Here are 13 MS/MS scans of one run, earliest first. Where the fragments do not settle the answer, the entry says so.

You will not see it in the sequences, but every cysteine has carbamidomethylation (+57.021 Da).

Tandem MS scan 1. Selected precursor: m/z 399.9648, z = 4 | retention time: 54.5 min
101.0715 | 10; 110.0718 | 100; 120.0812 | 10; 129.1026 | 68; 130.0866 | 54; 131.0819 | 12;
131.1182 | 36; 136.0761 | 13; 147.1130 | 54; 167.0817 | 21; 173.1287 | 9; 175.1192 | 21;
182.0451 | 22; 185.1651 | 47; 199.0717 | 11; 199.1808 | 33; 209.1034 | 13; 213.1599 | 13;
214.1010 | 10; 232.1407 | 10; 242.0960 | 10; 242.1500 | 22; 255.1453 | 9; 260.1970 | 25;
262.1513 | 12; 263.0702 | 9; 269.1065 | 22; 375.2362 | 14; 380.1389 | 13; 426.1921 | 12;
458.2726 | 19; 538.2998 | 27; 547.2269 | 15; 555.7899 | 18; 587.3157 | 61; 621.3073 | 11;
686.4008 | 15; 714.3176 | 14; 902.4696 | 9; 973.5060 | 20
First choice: LLQMHANNREEIK isolated at M+1
Assignment confidence: 99%
Other contenders: -
Molecular formula: C67H114N22O21S; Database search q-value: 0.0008; Organism: Bordetella bronchiseptica; Order not shown by the fragments: L1-Q3, N7-E11
Peak labels: 147.11 [y1], 260.20 [y2], 902.47 [y7], 973.51 [y8], 555.79 [y9++], 621.31 [y10++], 129.10 [y1-H2O], 130.09 [y1-NH3], 199.18 [a2], 101.07 [immonium Q], 110.07 [immonium H]

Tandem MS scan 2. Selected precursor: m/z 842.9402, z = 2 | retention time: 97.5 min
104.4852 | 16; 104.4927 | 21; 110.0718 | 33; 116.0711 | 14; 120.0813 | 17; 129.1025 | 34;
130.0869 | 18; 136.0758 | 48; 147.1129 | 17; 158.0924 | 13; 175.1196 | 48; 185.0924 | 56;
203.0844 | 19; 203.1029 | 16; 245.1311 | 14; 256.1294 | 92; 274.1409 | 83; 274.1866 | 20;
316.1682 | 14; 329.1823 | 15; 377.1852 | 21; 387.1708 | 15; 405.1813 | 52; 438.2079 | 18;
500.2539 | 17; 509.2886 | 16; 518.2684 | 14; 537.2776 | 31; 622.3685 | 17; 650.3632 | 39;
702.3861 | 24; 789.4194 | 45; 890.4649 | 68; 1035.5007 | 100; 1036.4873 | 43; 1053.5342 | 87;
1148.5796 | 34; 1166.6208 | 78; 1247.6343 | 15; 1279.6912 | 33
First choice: TTAMILYTSGSTGRPK isolated at M+1
Assignment confidence: 99%
Other contenders: -
Molecular formula: C72H122N20O24S; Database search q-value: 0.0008; Organism: Bordetella bronchiseptica; Order not shown by the fragments: G10-P15
Peak labels: 147.11 [y1], 702.39 [y7], 789.42 [y8], 890.46 [y9], 1053.53 [y10], 1166.62 [y11], 1279.69 [y12], 203.10 [b2], 274.14 [b3], 405.18 [b4], 518.27 [b5], 129.10 [y1-H2O], 130.09 [y1-NH3], 1036.49 [y10-NH3], 185.09 [b2-H2O], 256.13 [b3-H2O], 387.17 [b4-H2O], 500.25 [b5-H2O], 377.19 [a4], 203.08 [int(AM)], 245.13 [int(MI)], 316.17 [int(AMI)], 136.08 [immonium Y]

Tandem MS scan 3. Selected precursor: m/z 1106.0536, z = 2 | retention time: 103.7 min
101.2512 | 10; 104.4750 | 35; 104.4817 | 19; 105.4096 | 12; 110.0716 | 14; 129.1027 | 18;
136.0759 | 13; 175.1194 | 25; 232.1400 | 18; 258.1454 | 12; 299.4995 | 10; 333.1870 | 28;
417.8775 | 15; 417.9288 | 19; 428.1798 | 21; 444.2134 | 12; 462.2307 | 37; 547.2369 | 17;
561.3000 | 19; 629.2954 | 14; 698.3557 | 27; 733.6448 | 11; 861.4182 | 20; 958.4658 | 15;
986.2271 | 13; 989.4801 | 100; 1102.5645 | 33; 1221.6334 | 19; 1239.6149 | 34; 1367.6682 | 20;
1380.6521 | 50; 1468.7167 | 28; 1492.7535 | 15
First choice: VASGEAGGITQHIGAYHVETGR isolated at M+1
Assignment confidence: 99%
Other contenders: -
Molecular formula: C94H148N30O32; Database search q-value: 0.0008; Organism: Bordetella bronchiseptica; Order not shown by the fragments: V1-S3, G4-E5, A6-G8, G14-A15
Peak labels: 175.12 [y1], 232.14 [y2], 333.19 [y3], 462.23 [y4], 561.30 [y5], 698.36 [y6], 861.42 [y7], 989.48 [y9], 1102.56 [y10], 1239.61 [y11], 1367.67 [y12], 1468.72 [y13], 258.15 [b3], 444.21 [b5], 629.30 [b8], 1221.63 [b13], 110.07 [immonium H], 136.08 [immonium Y]

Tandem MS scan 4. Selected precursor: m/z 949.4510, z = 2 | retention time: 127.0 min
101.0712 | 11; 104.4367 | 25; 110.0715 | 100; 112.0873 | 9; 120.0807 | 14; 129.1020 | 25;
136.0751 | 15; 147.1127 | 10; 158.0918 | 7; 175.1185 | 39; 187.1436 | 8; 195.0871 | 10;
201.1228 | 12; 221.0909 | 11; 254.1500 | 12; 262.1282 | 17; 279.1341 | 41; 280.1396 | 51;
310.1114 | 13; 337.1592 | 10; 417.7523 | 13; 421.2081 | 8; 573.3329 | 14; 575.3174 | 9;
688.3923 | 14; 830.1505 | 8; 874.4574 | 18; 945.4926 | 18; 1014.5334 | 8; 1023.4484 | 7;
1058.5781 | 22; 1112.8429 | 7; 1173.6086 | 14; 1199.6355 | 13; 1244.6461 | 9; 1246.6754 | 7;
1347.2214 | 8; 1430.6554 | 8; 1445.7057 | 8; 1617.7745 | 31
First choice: AAHGDSNADIAGELGITER isolated at M+1
Assignment confidence: 99%
Other contenders: -
Molecular formula: C77H125N25O31; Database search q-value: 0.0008; Organism: Bordetella bronchiseptica; Order not shown by the fragments: A1-H3, S6-N7, G12-E13, G15-E18
Peak labels: 175.12 [y1], 575.32 [y5], 688.39 [y6], 874.46 [y8], 945.49 [y9], 1058.58 [y10], 1173.61 [y11], 1244.65 [y12], 1445.71 [y14], 1617.77 [y16], 280.14 [b3], 337.16 [b4], 1023.45 [b11], 158.09 [y1-NH3], 262.13 [b3-H2O], 195.09 [int(HG)], 310.11 [int(HGD)], 110.07 [immonium H], 112.09 [immonium R-NH3]

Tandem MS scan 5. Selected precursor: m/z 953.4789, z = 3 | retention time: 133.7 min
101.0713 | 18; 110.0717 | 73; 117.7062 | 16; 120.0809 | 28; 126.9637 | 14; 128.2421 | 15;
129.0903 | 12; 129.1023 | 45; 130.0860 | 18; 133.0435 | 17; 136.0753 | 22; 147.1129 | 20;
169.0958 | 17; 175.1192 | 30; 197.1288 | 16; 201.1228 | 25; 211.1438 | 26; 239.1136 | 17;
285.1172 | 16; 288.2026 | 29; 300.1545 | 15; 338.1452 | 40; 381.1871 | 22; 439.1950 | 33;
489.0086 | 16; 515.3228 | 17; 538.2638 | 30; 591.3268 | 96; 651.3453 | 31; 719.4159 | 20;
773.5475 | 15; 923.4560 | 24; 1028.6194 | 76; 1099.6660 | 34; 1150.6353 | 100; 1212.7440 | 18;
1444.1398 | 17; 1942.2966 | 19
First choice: AEHTVISNASCTTNCLAPLVKPLHD(-18.01)K
Assignment confidence: 40%
Other contenders: something else (60%)
Peak labels: 147.11 [y1], 381.19 [y3], 591.33 [y5], 719.42 [y6], 1028.62 [y9], 1099.67 [y10], 1212.74 [y11], 338.15 [b3], 439.20 [b4], 538.26 [b5], 651.35 [b6], 923.46 [b9], 129.10 [y1-H2O], 130.09 [y1-NH3], 169.10 [int(AP)], 201.12 [int(TV)], 211.14 [int(PL)], 239.11 [int(HT)], 110.07 [immonium H], 133.04 [immonium C(cam)]

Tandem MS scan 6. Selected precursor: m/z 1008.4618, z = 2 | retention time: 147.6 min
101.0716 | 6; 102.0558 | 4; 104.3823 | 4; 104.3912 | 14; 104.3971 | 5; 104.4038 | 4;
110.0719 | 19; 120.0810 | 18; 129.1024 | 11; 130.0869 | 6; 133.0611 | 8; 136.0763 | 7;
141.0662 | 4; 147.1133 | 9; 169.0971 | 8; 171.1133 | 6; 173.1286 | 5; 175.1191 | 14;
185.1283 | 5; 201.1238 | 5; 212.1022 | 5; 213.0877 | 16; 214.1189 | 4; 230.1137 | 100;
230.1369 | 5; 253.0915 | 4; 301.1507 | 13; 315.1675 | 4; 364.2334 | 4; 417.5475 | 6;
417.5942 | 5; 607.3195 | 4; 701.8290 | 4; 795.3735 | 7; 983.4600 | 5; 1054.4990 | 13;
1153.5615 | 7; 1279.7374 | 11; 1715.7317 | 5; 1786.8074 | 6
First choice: LIHDQGMSTAVGDEGGFAPN
Assignment confidence: 90%
Other contenders: -
Molecular formula: C85H130N24O31S; Mass error: +1.8 ppm; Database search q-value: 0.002; Organism: Bordetella bronchiseptica; Order not shown by the fragments: L1-H3, D4-Q5, G6-T9, G12-F17
Peak labels: 133.06 [y1], 230.11 [y2], 301.15 [y3], 364.23 [b3], 607.32 [b5], 983.46 [b9], 1054.50 [b10], 1153.56 [b11], 1786.81 [b18], 212.10 [y2-H2O], 213.09 [y2-NH3], 169.10 [int(AP)], 171.11 [int(AV)], 253.09 [int(HD)], 101.07 [immonium Q], 102.06 [immonium E], 110.07 [immonium H], 120.08 [immonium F]

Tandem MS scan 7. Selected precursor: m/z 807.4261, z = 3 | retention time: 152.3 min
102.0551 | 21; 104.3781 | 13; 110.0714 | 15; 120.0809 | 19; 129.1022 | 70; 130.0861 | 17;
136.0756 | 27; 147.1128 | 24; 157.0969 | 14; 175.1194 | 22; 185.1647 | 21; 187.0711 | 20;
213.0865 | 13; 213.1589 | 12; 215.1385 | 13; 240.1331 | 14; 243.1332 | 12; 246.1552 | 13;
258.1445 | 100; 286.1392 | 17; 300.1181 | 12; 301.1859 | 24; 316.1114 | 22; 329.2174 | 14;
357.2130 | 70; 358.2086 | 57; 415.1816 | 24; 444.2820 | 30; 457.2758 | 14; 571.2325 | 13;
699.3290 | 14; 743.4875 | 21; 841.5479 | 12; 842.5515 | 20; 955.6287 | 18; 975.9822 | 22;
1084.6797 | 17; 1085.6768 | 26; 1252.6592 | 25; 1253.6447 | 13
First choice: SGIVIPDSAAEKPDQGEVVAVGPGK
Assignment confidence: 90%
Other contenders: -
Molecular formula: C105H174N28O37; Mass error: -1.2 ppm; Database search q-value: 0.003; Organism: Bordetella bronchiseptica; Order not shown by the fragments: S1-I3, P6-K12, P13-A20, P23-G24
Peak labels: 147.11 [y1], 301.19 [y3], 358.21 [y4], 457.28 [y5], 1252.66 [y13], 975.98 [y20++], 258.14 [b3], 357.21 [b4], 129.10 [y1-H2O], 130.09 [y1-NH3], 240.13 [b3-H2O], 329.22 [a4], 286.14 [int(GEV)], 300.12 [int(PDS)], 571.23 [int(PDSAAE)], 102.06 [immonium E]

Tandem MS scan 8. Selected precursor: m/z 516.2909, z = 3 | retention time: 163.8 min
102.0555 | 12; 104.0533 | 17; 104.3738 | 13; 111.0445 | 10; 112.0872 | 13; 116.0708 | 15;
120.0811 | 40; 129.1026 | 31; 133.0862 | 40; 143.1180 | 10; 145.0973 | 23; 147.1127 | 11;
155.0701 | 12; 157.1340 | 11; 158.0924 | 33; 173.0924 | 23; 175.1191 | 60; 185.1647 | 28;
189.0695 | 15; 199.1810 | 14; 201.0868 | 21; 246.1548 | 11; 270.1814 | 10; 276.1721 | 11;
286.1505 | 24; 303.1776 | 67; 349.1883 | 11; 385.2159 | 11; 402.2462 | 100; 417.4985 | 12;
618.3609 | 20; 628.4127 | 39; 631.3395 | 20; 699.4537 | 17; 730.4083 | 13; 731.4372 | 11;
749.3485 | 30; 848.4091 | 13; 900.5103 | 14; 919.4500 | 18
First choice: TAFKDADVALLVGAR
Assignment confidence: 99%
Other contenders: -
Molecular formula: C69H115N19O21; Mass error: -0.4 ppm; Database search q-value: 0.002; Organism: Bordetella bronchiseptica; Order not shown by the fragments: T1-A2, F3-D7
Peak labels: 175.12 [y1], 246.15 [y2], 303.18 [y3], 402.25 [y4], 628.41 [y6], 699.45 [y7], 173.09 [b2], 749.35 [b7], 848.41 [b8], 919.45 [b9], 158.09 [y1-NH3], 286.15 [y3-NH3], 385.22 [y4-NH3], 145.10 [a2], 270.18 [int(LVG)], 276.17 [int(FK)], 112.09 [immonium R-NH3], 120.08 [immonium F]

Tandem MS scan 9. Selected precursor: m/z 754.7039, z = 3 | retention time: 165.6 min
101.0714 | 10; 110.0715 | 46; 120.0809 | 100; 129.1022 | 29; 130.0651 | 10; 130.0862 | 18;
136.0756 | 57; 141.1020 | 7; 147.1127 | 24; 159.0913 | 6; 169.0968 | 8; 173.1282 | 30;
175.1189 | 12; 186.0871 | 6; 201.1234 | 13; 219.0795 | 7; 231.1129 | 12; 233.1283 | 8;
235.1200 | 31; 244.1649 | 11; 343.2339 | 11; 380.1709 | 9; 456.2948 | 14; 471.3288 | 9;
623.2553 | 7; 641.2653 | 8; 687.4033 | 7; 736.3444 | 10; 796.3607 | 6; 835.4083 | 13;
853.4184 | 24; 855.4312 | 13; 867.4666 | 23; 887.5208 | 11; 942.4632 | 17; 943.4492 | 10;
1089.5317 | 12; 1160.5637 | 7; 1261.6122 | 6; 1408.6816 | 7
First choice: HPYAGDLVFTAFSGSHQDAIK isolated at M+1
Assignment confidence: 90%
Other contenders: -
Molecular formula: C103H149N27O31; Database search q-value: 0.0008; Organism: Bordetella bronchiseptica; Order not shown by the fragments: H1-P2, Y3-D6, L7-V8, G14-I20
Peak labels: 147.11 [y1], 855.43 [y8], 942.46 [y9], 1089.53 [y10], 1160.56 [y11], 1261.61 [y12], 1408.68 [y13], 235.12 [b2], 641.27 [b6], 853.42 [b8], 129.10 [y1-H2O], 130.09 [y1-NH3], 380.17 [b3-H2O], 623.26 [b6-H2O], 736.34 [b7-H2O], 835.41 [b8-H2O], 101.07 [immonium Q], 110.07 [immonium H], 120.08 [immonium F], 136.08 [immonium Y]

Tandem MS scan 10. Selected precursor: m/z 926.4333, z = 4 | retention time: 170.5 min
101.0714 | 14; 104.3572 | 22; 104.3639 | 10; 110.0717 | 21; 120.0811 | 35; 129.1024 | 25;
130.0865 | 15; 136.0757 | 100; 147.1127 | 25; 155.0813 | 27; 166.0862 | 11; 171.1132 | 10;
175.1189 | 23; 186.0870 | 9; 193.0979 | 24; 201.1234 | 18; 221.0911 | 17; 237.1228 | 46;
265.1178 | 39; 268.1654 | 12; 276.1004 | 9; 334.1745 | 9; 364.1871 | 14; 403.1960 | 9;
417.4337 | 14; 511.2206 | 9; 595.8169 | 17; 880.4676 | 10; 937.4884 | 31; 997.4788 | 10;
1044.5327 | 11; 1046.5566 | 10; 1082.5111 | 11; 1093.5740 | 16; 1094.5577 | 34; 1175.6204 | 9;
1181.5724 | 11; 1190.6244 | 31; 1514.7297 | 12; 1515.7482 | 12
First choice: TYVM(+15.99)QN(+0.98)ADGQVQETHSVSAGLDYPGVGPEHAWLK isolated at M+1
Assignment confidence: 30%
Other contenders: TYVM(+15.99)QNADGQ(+0.98)VQETHSVSAGLDYPGVGPEHAWLK isolated at M+1 (10%); TYVM(+15.99)QNADGQVQ(+0.98)ETHSVSAGLDYPGVGPEHAWLK isolated at M+1 (10%); TYVM(+15.99)QNADGQVQETHSVSAGLDYPGVGPEHAWLK isolated at M+2 (5%); something else (45%)
Peak labels (first sequence): 147.11 [y1], 880.47 [y7], 937.49 [y8], 1093.57 [y10], 1190.62 [y11], 595.82 [y11++], 265.12 [b2], 364.19 [b3], 511.22 [b4], 129.10 [y1-H2O], 130.09 [y1-NH3], 237.12 [a2], 155.08 [int(PG)], 171.11 [int(GL)], 186.09 [int(GQ)], 276.10 [int(M(+15.99)Q)], 101.07 [immonium Q], 110.07 [immonium H], 136.08 [immonium Y]

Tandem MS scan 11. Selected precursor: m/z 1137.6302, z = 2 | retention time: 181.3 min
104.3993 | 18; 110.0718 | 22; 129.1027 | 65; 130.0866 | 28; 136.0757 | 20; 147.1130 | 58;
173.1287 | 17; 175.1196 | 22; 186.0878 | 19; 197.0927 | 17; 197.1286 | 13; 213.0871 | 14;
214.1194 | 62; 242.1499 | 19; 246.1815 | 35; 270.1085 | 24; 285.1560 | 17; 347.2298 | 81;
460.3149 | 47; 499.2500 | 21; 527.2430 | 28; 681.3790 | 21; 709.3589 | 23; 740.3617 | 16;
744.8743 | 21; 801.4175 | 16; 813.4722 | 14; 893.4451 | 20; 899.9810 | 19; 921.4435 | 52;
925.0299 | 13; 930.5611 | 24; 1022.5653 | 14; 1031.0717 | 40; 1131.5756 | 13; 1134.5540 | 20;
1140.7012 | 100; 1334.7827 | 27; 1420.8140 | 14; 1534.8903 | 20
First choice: VNPN(+0.98)GSGISLGHPIGATGAIITVK
Assignment confidence: 85%
Other contenders: something else (15%)
Molecular formula: C100H168N28O32; Mass error: +3.5 ppm; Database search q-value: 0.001; Organism: Bordetella bronchiseptica; Order not shown by the fragments: V1-N2, P3-N4, G5-I8, S9-L10, G11-H12, P13-I14, G15-I20
Peak labels: 147.11 [y1], 246.18 [y2], 347.23 [y3], 460.31 [y4], 930.56 [y10], 1140.70 [y12], 1334.78 [y14], 1534.89 [y16], 925.03 [y20++], 1031.07 [y22++], 214.12 [b2], 740.36 [b8], 1134.55 [b12], 129.10 [y1-H2O], 130.09 [y1-NH3], 1022.57 [y22-NH3++], 197.09 [b2-NH3], 213.09 [int(PN(+0.98))], 242.15 [int(IGA)], 270.11 [int(PN(+0.98)G)], 527.24 [int(PN(+0.98)GSGI)], 110.07 [immonium H]

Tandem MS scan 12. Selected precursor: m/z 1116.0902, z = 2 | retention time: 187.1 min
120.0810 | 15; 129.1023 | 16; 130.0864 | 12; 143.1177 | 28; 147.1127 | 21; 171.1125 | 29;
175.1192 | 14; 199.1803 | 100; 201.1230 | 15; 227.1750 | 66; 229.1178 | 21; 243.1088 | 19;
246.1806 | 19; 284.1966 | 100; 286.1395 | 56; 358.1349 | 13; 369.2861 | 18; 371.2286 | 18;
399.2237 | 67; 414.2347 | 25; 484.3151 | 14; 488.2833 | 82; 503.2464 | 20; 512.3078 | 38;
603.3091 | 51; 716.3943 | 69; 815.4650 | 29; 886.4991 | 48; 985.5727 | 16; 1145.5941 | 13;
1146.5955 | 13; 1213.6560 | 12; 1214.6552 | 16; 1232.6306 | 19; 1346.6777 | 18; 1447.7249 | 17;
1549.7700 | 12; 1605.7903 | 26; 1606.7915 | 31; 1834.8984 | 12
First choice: IIGIDLGTTNSCVAVLDGGQVK isolated at M+1
Assignment confidence: 99%
Other contenders: -
Molecular formula: C95H164N26O33S; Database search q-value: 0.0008; Organism: Bordetella bronchiseptica; Order not shown by the fragments: I4-D5, G7-T8, G18-Q20
Peak labels: 147.11 [y1], 246.18 [y2], 488.28 [y5], 603.31 [y6], 716.39 [y7], 815.47 [y8], 886.50 [y9], 985.57 [y10], 1145.59 [y11], 1232.63 [y12], 1346.68 [y13], 1447.72 [y14], 1605.79 [y16], 227.18 [b2], 284.20 [b3], 512.31 [b5], 129.10 [y1-H2O], 130.09 [y1-NH3], 414.23 [y4-NH3], 199.18 [a2], 484.32 [a5], 143.12 [int(IG-CO)], 171.11 [int(IG)], 201.12 [int(ID-CO)], 229.12 [int(ID)], 243.11 [int(GGQ)], 286.14 [int(GID)], 358.13 [int(DGGQ)], 399.22 [int(IGID)], 1146.60 [y11 isotope], 1606.79 [y16 isotope]

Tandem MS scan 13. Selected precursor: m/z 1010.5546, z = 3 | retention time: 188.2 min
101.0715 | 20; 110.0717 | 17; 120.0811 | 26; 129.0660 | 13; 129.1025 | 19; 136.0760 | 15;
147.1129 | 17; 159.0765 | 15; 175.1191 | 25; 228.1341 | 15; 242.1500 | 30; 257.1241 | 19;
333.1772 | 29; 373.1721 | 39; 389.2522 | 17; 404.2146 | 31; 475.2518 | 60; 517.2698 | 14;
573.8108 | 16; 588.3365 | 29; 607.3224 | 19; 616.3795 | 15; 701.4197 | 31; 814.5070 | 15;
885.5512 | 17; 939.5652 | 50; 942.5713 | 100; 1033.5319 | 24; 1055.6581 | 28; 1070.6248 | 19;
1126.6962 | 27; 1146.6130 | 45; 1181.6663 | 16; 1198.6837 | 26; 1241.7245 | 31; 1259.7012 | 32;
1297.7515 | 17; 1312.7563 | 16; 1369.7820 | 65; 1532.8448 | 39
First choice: IQVEHPVTELITGVDVVQQQILIAAGEK isolated at M+2
Assignment confidence: 90%
Other contenders: -
Molecular formula: C135H227N35O43; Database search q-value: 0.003; Organism: Bordetella bronchiseptica; Order not shown by the fragments: I1-Q2, V3-H5, P6-E9, T12-V16, G26-E27
Peak labels: 147.11 [y1], 333.18 [y3], 404.21 [y4], 475.25 [y5], 588.34 [y6], 701.42 [y7], 814.51 [y8], 942.57 [y9], 1070.62 [y10], 1198.68 [y11], 1297.75 [y12], 242.15 [b2], 607.32 [b5], 1033.53 [b9], 517.27 [b9++], 1146.61 [b10], 573.81 [b10++], 1259.70 [b11], 129.10 [y1-H2O], 129.07 [int(AG)], 159.08 [int(TG)], 228.13 [int(QV)], 257.12 [int(QQ)], 373.17 [int(TGVD)], 101.07 [immonium Q], 110.07 [immonium H]

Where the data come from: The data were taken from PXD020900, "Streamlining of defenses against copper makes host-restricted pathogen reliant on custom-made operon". This one is from Bordetella bronchiseptica. Conditions of this sample: material: cells; medium: Stainer-Scholte medium. Protease for the digest: trypsin. The experiment used Q Exactive as its mass spectrometer.